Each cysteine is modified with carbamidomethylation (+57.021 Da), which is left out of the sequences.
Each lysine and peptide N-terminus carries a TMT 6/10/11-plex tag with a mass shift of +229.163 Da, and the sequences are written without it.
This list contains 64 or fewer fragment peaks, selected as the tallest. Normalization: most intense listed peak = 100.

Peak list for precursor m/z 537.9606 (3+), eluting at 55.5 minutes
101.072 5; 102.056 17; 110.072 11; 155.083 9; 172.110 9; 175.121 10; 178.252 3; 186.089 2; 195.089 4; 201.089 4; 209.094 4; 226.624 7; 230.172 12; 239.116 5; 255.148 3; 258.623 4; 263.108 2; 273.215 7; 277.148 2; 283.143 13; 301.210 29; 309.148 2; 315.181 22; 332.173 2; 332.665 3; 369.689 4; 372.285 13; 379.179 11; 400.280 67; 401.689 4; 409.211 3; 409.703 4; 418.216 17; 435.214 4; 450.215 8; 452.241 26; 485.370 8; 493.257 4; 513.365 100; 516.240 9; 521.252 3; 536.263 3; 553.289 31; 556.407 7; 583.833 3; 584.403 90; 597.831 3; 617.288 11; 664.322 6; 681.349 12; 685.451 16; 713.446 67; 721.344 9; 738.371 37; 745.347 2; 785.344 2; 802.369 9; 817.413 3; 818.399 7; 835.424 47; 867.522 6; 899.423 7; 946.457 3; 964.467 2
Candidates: {"AVLAEPGQTHGM(+15.99)R": "99%"}
PTMs: oxidation on M12 | Theoretical neutral mass: 1610.8402 Da | Intensity explained: 91% | Bonds covered: 11 of 12 | From protein: Cupin 2 conserved barrel domain protein (Dhaf_4381, B8FVI4) | Position in protein: 80-92 | Precursor neutral mass: 1610.860 Da | Termini: one end was not made by the enzyme | Residues whose order the peaks leave open: G11-M12
Ions assigned: 175.12 y1, 379.18 y3, 516.24 y4, 258.62 y4^2, 617.29 y5, 309.15 y5^2, 745.35 y6, 802.37 y7, 401.69 y7^2, 899.42 y8, 450.22 y8^2, 301.21 b1, 400.28 b2, 513.37 b3, 584.40 b4, 713.45 b5, 867.52 b7, 315.18 y3-CH4SO, 452.24 y4-CH4SO, 226.62 y4-CH4SO^2, 553.29 y5-CH4SO, 277.15 y5-CH4SO^2, 681.35 y6-CH4SO, 738.37 y7-CH4SO, 785.34 y7-NH3, 369.69 y7-CH4SO^2, 835.42 y8-CH4SO, 418.22 y8-CH4SO^2, 964.47 y9-CH4SO, 273.22 a1, 372.29 a2, 485.37 a3, 556.41 a4, 685.45 a5, 155.08 int. PG, 186.09 int. GQ, 195.09 int. HG, 201.09 int. AE, 239.12 int. TH, 283.14 int. PGQ, 521.25 int. PGQTH, 101.07 immonium Q, 102.06 immonium E, 110.07 immonium H, 230.17 cleaved tag

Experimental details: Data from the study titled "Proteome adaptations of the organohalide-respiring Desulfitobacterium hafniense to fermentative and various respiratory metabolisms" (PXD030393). Source organism: Desulfitobacterium hafniense DCB-2. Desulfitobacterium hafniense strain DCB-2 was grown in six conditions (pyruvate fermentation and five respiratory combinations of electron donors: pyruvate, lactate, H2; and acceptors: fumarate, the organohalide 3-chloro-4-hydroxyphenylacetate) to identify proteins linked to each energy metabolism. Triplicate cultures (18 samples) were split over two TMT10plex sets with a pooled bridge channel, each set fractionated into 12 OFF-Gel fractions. Sample details: strain: DCB-2; material: cells; extract: OFF-Gel peptide fraction; fraction: 09. Peptides were generated by digestion with trypsin. Spectra from Orbitrap Fusion Lumos, fragmentation method HCD.